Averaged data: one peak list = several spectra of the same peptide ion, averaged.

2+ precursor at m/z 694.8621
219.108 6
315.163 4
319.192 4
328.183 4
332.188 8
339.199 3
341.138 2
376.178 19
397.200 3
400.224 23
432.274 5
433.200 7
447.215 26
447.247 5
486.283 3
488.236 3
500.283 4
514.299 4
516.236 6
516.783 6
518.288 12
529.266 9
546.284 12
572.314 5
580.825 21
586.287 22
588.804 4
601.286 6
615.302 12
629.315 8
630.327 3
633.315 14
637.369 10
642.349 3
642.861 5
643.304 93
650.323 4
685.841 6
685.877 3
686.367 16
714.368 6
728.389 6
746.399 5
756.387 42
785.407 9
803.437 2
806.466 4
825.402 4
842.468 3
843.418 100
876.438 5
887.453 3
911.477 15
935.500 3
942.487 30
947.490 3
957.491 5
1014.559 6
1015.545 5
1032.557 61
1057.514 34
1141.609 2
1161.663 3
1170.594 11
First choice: AFLDVSIGGEPAGR (confident, 99%)
Modifications: none
Calculated monoisotopic mass: 1387.7096 Da
Peak assignments: 219.108 = b2 | 315.163 = internal-SIGG | 328.183 = internal-LDV | 332.188 = b3 | 341.138 = internal-GGEP | 376.178 = internal-FLD | 400.224 = y4 | 447.215 = b4 | 518.288 = a5 | 529.266 = y5 | 546.284 = b5 | 586.287 = y6 | 615.302 = b6-H2O | 633.315 = b6 | 643.304 = y7 | 650.323 = y13-H2O++ | 685.841 = parent-H2O++ | 728.389 = b7-H2O | 746.399 = b7 | 756.387 = y8 | 785.407 = b8-H2O | 825.402 = y9-H2O | 843.418 = y9 | 942.487 = y10 | 1057.514 = y11 | 1170.594 = y12

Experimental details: organism=Zea mays. Fragmentation by CID.